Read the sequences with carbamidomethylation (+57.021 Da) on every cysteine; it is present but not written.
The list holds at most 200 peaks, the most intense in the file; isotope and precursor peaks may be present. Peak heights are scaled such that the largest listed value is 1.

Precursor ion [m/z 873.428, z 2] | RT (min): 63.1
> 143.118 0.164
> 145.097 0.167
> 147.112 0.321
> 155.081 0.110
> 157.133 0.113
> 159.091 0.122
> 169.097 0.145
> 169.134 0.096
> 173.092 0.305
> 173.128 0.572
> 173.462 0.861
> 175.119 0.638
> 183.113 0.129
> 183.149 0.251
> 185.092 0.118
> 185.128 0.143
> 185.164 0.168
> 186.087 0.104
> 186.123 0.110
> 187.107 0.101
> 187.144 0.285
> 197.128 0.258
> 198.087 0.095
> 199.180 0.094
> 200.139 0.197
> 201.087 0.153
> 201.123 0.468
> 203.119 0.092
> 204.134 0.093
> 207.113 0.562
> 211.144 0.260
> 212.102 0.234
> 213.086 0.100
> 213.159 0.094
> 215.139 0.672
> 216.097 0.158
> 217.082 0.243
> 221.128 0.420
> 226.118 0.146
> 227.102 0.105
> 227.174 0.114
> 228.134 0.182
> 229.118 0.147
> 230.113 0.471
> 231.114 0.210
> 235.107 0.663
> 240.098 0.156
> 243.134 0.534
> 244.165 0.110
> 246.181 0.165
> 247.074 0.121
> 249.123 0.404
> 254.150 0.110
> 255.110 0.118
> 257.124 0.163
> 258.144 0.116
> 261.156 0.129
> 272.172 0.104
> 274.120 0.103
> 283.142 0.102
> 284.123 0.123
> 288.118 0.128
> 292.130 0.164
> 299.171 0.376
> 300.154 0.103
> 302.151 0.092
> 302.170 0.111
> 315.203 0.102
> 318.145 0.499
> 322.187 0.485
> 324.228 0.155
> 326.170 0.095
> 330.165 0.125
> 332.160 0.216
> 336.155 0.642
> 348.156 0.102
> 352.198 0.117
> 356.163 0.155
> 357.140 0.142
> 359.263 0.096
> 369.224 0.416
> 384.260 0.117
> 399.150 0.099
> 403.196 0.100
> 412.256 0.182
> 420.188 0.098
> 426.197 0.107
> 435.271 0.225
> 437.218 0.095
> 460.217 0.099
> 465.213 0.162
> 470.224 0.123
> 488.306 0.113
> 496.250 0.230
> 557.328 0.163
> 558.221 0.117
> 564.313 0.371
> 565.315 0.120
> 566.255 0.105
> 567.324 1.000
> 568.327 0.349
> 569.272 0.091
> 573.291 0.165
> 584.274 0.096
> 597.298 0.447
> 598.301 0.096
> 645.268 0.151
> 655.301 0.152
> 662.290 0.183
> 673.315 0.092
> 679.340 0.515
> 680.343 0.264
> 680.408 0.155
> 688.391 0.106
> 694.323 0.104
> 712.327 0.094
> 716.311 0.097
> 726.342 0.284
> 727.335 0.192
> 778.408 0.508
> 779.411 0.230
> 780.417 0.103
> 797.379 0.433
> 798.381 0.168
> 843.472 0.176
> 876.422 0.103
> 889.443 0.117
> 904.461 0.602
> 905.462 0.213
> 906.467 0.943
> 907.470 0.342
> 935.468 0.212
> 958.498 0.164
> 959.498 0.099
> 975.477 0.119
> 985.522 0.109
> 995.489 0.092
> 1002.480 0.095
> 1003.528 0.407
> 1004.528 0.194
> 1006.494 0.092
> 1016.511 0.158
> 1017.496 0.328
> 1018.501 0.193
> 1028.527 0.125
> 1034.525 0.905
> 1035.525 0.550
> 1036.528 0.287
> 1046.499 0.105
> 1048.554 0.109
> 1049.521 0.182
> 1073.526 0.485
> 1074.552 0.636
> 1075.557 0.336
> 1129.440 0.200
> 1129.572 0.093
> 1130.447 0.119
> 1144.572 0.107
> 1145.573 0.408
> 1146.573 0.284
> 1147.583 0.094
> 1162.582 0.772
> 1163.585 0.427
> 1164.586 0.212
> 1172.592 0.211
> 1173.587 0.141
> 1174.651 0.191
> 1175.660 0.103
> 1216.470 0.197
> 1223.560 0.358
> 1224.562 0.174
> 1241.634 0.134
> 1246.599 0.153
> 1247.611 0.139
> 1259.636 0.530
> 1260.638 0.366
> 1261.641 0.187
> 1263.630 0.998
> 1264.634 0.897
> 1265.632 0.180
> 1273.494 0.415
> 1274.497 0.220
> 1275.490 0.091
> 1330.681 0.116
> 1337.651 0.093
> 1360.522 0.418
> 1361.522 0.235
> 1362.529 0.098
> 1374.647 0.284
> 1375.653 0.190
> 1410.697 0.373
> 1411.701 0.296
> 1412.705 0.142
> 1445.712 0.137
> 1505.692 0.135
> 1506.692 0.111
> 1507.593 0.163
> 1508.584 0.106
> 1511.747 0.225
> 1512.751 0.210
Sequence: YATFTQQQVDEIFR
How sure: 99%
Modifications: none
Elemental formula: C79H116N20O25
Monoisotopic mass: 1744.8420 Da
Bonds covered: 12 of 13
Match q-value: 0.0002
Order taken from the database: Y1-A2
Peaks accounted for:
y1 +R	175.119
y2 +F	322.187
y3 +I	435.271
y4 +E	564.313
y5 +D	679.340
y6 +V	778.408
y7 +Q	906.467
y8 +Q	1034.525
y9 +Q	1162.582
y10 +T	1263.630
y11 +F	1410.697
y12 +T	1511.747
b2 +YA	235.107
b3 +T	336.155
b5 +FT	584.274
b6 +Q	712.327
y7-NH3	889.443
y8-H2O	1016.511
y8-NH3	1017.496
y9-H2O	1144.572
y10-NH3	1246.599
b3-H2O	318.145
b4-H2O	465.213
b5-H2O	566.255
b6-H2O	694.323
a2	207.113
y4 M+1	565.315
y5 M+1	680.343
y6 M+1	779.411
y6 M+2	780.417
y7 M+1	907.470
y8-NH3 M+1	1018.501
y8 M+1	1035.525
y8 M+2	1036.528
y9 M+1	1163.585
y9 M+2	1164.586
y10-NH3 M+1	1247.611
y10 M+1	1264.634
y10 M+2	1265.632
y11 M+1	1411.701
y11 M+2	1412.705
y12 M+1	1512.751

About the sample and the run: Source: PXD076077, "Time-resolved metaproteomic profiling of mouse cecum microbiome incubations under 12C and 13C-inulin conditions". Proteolysis: trypsin. Run on Orbitrap Fusion, fragmented with HCD.